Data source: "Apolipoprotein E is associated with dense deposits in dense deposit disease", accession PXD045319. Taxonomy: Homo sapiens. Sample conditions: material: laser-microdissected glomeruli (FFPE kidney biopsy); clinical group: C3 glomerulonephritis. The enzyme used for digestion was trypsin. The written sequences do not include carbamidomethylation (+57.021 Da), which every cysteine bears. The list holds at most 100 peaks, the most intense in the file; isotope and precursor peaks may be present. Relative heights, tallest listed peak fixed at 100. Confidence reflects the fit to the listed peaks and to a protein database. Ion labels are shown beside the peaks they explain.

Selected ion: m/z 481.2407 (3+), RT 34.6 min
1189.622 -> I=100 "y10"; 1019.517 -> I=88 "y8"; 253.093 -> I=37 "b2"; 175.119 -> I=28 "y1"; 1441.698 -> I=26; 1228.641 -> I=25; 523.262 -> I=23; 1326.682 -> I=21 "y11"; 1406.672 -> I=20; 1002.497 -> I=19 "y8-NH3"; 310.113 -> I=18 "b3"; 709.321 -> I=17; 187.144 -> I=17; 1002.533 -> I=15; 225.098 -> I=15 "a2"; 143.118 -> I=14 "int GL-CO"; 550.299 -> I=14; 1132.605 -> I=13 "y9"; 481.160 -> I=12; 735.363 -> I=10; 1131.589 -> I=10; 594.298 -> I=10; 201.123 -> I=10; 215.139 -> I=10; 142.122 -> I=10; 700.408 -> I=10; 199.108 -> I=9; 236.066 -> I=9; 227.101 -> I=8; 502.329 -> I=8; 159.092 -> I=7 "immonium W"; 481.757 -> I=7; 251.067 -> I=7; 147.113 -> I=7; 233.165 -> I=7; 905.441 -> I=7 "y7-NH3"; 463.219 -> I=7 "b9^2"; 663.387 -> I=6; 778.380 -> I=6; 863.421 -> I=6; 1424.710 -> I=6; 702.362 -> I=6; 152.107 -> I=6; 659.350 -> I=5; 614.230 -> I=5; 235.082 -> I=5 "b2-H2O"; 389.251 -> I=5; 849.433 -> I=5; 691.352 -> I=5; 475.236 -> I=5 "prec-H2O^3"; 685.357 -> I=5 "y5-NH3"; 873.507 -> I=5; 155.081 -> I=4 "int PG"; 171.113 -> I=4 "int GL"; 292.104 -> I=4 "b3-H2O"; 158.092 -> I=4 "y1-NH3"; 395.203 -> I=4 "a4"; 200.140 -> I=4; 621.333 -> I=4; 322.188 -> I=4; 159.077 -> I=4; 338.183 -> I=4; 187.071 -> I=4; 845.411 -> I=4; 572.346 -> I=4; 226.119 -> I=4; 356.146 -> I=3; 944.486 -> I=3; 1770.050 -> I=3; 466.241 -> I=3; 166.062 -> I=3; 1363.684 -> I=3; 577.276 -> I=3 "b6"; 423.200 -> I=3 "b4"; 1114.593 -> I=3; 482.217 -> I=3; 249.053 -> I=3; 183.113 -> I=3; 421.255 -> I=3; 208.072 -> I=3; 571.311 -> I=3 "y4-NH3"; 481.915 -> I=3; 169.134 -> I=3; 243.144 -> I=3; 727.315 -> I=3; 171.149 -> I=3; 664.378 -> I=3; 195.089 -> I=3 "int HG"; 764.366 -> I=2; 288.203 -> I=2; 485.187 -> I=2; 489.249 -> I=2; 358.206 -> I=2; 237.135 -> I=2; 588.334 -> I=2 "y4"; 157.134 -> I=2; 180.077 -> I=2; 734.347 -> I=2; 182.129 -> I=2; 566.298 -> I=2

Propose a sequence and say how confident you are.
DHGLPGYNAWRR (0.99)
Probable co-eluting peptide: IAHVELADAGQYR (3+, m/z 481.58): b3 = 322.188, y2 = 338.183, b4 = 421.255, y3 = 466.241, y4 = 523.262, b5 = 550.299, y5 = 594.298, b6 = 663.387